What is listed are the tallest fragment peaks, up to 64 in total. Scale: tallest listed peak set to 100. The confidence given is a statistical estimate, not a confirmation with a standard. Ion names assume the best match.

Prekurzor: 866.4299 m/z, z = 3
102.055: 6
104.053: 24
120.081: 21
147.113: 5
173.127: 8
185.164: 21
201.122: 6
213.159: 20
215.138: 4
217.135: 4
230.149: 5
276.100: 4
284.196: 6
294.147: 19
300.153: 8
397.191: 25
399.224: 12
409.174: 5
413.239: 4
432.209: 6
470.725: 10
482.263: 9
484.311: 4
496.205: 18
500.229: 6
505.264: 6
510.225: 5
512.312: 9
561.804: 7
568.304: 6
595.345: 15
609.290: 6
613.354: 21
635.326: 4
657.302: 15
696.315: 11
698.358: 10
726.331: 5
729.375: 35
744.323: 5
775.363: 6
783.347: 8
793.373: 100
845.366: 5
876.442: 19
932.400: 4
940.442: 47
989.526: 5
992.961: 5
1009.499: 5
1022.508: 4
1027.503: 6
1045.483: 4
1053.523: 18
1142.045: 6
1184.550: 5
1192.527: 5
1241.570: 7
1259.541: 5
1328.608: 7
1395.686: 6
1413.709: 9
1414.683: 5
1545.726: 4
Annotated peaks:
- 102.06: imm(E)
- 104.05: imm(M)
- 120.08: imm(F)
- 147.11: y1
- 173.13: internal SI-CO
- 185.16: a2
- 201.12: internal SI
- 213.16: b2
- 215.14: internal LT
- 230.15: y2-CH4SO
- 276.10: internal SGM
- 284.20: b3
- 294.15: y2
- 300.15: internal LAD
- 397.19: y7²⁺
- 399.22: b4
- 409.17: y3
- 413.24: internal LADL
- 432.21: y4-CH4SO
- 470.73: y8²⁺
- 484.31: a5
- 496.21: y4
- 512.31: b5
- 595.35: b6-H2O
- 609.29: y5
- 613.35: b6
- 657.30: internal PESTLE
- 696.32: y6
- 729.38: y7-CH4SO
- 775.36: y7-H2O
- 793.37: y7
- 876.44: y8-CH4SO
- 940.44: y8
- 989.53: y9-CH4SO
- 992.96: y18²⁺
- 1053.52: y9
- 1328.61: y12
- 1395.69: b14-H2O
- 1413.71: b14
Possible sequences:
- VLADLTPESTLESGMLFPSISDM[+15.9949]K: very strong
Monoisotopic mass: 2596.2652 Da | Cleavages seen: 16 of 23 | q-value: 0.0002 | Precursor neutral mass: 2596.268 Da | Order taken from the database: V1-L2, P7-E12, S13-G14

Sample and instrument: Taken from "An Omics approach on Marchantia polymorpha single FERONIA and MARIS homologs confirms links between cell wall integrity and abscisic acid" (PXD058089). The origin of the sample is Marchantia polymorpha. Recorded for this sample: run type: fraction series; material: thallus with rhizoids; pooled conditions: Tak-1, Tak-2, Mpfer-1, Mpmri-1; extract: strong cation exchange fractionation; fraction: SCX fraction 5. Digestion of the proteins employed trypsin. Acquisition: HCD on Q Exactive Plus.